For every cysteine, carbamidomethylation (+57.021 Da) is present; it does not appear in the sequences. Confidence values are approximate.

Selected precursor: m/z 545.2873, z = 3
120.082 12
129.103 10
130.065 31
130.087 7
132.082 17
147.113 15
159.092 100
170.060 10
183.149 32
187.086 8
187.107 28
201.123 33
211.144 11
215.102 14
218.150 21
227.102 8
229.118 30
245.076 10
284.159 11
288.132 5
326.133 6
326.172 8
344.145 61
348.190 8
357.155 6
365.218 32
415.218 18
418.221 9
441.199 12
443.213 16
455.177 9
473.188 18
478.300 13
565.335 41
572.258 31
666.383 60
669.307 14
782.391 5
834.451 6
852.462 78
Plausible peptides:
1) VEDVEPIWTSLFAK [99%]
PTMs: none; Formula: C77H116N16O23; Mass error: +0.1 ppm; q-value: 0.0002; Organism: Verticillium dahliae; Order taken from the database: V1-E2
Explained peaks:
* 120.082 = F immonium
* 129.103 = y1-H2O
* 130.087 = y1-NH3
* 147.113 = y1
* 159.092 = W immonium
* 183.149 = PI-CO internal
* 187.107 = DV-CO internal
* 201.123 = a2
* 211.144 = PI internal
* 215.102 = DV internal
* 218.150 = y2
* 227.102 = EP internal
* 229.118 = b2
* 245.076 = ED internal
* 288.132 = WT internal
* 326.133 = b3-H2O
* 326.172 = VEP internal
* 344.145 = b3
* 348.190 = y3-NH3
* 365.218 = y3
* 415.218 = a4
* 418.221 = y7-NH3^2
* 441.199 = DVEP internal
* 443.213 = b4
* 473.188 = EDVE internal
* 478.300 = y4
* 565.335 = y5
* 572.258 = b5
* 666.383 = y6
* 669.307 = b6
* 782.391 = b7
* 834.451 = y7-H2O
* 852.462 = y7

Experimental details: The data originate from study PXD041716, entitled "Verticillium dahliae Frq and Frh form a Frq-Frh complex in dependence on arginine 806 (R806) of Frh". Sample: Verticillium dahliae JR2. Sample details: strain: JR2; material: mycelium; medium: simulated xylem medium; time: 2 days; extract: GFP pull-down eluate. Proteins were digested with trypsin. Source instrument: Q Exactive HF. Fragment m/z values are singly charged equivalents where a charge could be assigned, and as recorded otherwise.